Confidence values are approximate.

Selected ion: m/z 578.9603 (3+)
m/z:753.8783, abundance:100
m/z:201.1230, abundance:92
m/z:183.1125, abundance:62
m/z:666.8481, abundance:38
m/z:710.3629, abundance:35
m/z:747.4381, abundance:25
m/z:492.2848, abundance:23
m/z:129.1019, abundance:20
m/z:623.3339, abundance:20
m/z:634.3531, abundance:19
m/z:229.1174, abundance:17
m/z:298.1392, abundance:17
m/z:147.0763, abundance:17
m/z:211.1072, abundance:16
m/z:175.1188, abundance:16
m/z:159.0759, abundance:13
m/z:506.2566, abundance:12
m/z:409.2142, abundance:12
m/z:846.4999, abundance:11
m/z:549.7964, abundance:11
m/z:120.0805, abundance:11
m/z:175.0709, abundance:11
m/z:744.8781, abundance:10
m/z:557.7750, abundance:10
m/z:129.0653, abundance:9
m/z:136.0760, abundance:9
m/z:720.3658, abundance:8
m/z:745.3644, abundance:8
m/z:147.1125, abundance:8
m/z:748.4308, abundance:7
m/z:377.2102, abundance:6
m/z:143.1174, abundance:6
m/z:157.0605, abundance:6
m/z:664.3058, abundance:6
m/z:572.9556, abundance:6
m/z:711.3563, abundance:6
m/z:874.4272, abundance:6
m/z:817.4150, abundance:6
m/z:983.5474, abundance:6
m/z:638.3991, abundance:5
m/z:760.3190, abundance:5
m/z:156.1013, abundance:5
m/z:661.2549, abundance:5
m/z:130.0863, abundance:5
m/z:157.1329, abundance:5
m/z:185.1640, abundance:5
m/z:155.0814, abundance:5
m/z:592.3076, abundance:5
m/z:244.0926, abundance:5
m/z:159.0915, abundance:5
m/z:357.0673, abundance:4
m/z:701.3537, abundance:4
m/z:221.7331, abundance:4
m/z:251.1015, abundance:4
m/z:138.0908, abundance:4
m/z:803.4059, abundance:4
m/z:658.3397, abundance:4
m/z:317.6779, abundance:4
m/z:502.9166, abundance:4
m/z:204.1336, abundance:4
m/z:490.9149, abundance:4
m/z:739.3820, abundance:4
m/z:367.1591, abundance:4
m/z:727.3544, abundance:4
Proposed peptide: EVSSSFDHVIKETTR (confidence 99%)
Chemical formula: C74H119N21O27; Monoisotopic mass: 1733.8584 Da; Mass error: +0.4 ppm; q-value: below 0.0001; Protein: Mitochondrial carrier homolog 2 (MTCH2, Q9Y6C9); Order not shown by the fragments: none
Peak labels:
- Imm-F, 120.0805
- internal SS-CO, 147.0763
- internal SS-H2O, 157.0605
- internal SS, 175.0709
- y(1), 175.1188
- a(2), 201.1230
- b(2)-H2O, 211.1072
- b(2), 229.1174
- b(3)-H2O, 298.1392
- y(5)²⁺, 317.6779
- y(3), 377.2102
- y(8)²⁺, 492.2848
- y(4), 506.2566
- y(9)²⁺, 549.7964
- p-H2O³⁺, 572.9556
- y(10)²⁺, 623.3339
- y(5), 634.3531
- y(11)-NH3²⁺, 658.3397
- y(11)²⁺, 666.8481
- y(12)-H2O²⁺, 701.3537
- y(12)²⁺, 710.3629
- y(13)-H2O²⁺, 744.8781
- y(13)-NH3²⁺, 745.3644
- y(6), 747.4381
- y(13)²⁺, 753.8783
- y(14)²⁺, 803.4059
- y(7), 846.4999
- y(8), 983.5474
Another precursor seems to contribute: DAPVHGSPTGPGAWTASK, 3+, precursor 579.29. Ions: y(1) 147.1125, y(5) 592.3076, b(7) 664.3058, y(7) 720.3658, y(8) 817.4150

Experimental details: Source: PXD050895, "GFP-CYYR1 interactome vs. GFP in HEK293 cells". Material from Homo sapiens was analysed. Sample details: strain: HEK293; material: cell lysate; extract: GFP-Trap affinity pull-down. Proteins were proteolysed with trypsin. Mass spectrometer: Q Exactive HF-X. Fragmentation method: HCD.